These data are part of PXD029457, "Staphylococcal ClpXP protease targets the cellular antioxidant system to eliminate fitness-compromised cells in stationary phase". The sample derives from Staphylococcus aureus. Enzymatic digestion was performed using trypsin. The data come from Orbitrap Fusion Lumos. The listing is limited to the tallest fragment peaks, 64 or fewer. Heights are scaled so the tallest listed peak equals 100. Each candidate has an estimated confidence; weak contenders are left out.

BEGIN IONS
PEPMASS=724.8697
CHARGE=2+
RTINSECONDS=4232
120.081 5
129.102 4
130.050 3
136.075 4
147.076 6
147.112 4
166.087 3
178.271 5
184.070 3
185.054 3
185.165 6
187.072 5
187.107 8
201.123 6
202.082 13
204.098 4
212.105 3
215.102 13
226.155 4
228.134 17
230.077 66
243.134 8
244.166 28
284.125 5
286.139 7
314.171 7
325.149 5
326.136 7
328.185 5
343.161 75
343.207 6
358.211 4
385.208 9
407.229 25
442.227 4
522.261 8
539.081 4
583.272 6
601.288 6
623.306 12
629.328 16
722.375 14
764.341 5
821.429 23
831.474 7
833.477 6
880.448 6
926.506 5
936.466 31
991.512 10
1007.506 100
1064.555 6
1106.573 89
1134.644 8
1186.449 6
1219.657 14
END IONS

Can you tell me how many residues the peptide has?
The peptide is 13 residues long.

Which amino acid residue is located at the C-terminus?
Residue: lysine (K).

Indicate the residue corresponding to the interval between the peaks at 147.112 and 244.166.
A residue mass of 97.053, that of proline (P), matches the observed gap of 97.054.

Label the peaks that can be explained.
129.102 (y1-H2O+), 136.075 (immonium Y), 147.112 (y1+), 187.072 (AD internal), 187.107 (DV-CO internal), 201.123 (VT internal), 202.082 (a2+), 215.102 (DV internal), 226.155 (y2-H2O+), 230.077 (b2+), 244.166 (y2+), 286.139 (VAD internal), 314.171 (DVV internal), 325.149 (b3-H2O+), 326.136 (b3-NH3+), 328.185 (DIV internal), 343.161 (b3+), 385.208 (VADV internal), 407.229 (y3+), 442.227 (b4+), 522.261 (y4+), 623.306 (y5+), 722.375 (y6+), 936.466 (y8+), 1007.506 (y9+), 1106.573 (y10+), 1219.657 (y11+)

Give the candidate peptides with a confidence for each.
1. NDIVADVVTDYPK: high, 99%

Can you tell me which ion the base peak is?
m/z: 1007.506 | Ion: y9+ | Description: the last 9 residues (ADVVTDYPK), charge 1+

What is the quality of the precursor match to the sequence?
Expected m/z 724.8670; deviation +3.7 ppm.

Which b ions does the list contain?
b2, b3 and b4.

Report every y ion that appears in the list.
y1, y2, y3, y4, y5, y6, y8, y9, y10 and y11.